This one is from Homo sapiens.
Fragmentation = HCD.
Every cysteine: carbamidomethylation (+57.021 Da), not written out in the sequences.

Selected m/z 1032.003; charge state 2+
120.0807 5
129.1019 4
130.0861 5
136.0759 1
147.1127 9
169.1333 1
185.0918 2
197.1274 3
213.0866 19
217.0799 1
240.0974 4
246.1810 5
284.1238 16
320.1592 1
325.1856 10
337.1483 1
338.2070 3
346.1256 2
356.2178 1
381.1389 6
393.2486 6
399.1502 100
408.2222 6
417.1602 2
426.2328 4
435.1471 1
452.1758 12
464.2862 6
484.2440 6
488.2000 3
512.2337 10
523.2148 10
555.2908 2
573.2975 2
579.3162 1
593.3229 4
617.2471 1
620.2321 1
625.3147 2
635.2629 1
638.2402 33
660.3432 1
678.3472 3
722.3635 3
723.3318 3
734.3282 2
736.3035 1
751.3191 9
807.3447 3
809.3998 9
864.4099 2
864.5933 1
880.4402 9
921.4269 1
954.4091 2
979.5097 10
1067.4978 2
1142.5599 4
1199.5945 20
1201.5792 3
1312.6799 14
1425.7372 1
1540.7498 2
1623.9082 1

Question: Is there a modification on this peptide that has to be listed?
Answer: Yes, as follows: cyclisation to pyroglutamate on the N-terminus.

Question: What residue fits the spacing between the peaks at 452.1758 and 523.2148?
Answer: Here the gap is 71.0390, a match for alanine (A) with its residue mass of 71.0371.

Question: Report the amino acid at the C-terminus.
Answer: Lysine (K).

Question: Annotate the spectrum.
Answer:
120.0807: F immonium
129.1019: y(1)-H2O+
130.0861: y(1)-NH3+
136.0759: Y immonium
147.1127: y(1)+
185.0918: internal PD-CO
213.0866: internal PD
217.0799: internal SE
240.0974: b(2)+
246.1810: y(2)+
284.1238: internal PDA
320.1592: internal GYV
337.1483: b(3)+
346.1256: internal SEE
393.2486: y(3)+
399.1502: internal PDAD
417.1602: internal ASEE
435.1471: b(4)-NH3+
452.1758: b(4)+
464.2862: y(4)+
512.2337: internal PDADI
523.2148: b(5)+
593.3229: y(5)+
620.2321: b(6)-H2O+
625.3147: internal PDADII
638.2402: b(6)+
722.3635: y(6)+
723.3318: a(7)+
751.3191: b(7)+
809.3998: y(7)+
864.4099: b(8)+
880.4402: y(8)+
921.4269: b(9)+
979.5097: y(9)+
1142.5599: y(10)+
1199.5945: y(11)+
1312.6799: y(12)+
1425.7372: y(13)+

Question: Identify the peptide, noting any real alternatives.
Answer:
1. (pyro)-QQPDADIIGYVASEEAFVK [99%]

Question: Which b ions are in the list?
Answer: b2, b3, b4, b5, b6, b7, b8 and b9.

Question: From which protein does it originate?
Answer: Clathrin light chain B (CLTB, P09497), residues 163 to 181.

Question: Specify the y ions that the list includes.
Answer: y1, y2, y3, y4, y5, y6, y7, y8, y9, y10, y11, y12 and y13.

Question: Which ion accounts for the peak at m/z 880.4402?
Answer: m/z 880.4402 is assigned as y(8)+, that is, the last 8 residues (ASEEAFVK), charge 1+.